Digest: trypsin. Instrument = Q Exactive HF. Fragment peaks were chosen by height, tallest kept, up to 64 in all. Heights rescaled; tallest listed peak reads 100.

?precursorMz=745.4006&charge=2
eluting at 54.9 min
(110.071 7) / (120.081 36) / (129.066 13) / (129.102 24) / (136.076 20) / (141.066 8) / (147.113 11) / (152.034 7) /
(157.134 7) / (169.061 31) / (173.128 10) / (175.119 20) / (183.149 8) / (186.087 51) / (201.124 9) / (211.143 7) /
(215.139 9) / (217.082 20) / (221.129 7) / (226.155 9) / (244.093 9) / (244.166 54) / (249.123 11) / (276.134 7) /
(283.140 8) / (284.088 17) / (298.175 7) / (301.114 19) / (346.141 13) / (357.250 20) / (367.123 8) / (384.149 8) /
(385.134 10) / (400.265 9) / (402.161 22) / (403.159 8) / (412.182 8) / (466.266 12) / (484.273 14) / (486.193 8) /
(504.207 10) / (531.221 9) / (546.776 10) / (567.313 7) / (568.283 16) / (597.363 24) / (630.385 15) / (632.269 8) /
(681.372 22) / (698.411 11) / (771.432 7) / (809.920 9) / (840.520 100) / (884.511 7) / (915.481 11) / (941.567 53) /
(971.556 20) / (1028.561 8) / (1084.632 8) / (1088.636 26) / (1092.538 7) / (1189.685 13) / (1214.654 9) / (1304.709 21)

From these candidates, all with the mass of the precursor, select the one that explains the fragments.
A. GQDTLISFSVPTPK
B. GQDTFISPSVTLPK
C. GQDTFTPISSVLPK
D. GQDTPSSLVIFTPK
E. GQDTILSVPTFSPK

C

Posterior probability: 99%
Fragment assignments: y8 840.52 | y2 244.17 | y9 941.57 | b2 186.09 | imm F 120.08 | b2-NH3 169.06 | y10 1088.64 | y1-H2O 129.10 | int. PISSVL 597.36 | b4 402.16 | y12 1304.71 | y3 357.25 | int. DT 217.08 | b3 301.11 | b3-NH3 284.09 | y6 630.39 | int. PISSV 484.27 | y11 1189.69 | y1 147.11 | int. TF 249.12 | int. IS-CO 173.13 | b4-NH3 385.13 | y2-H2O 226.16 | int. IS 201.12 | b5-H2O 531.22 | int. QD 244.09 | b6-H2O 632.27 | int. PI-CO 183.15 | b4-H2O 384.15 | int. PIS 298.18 | int. TF-CO 221.13 | int. PI 211.14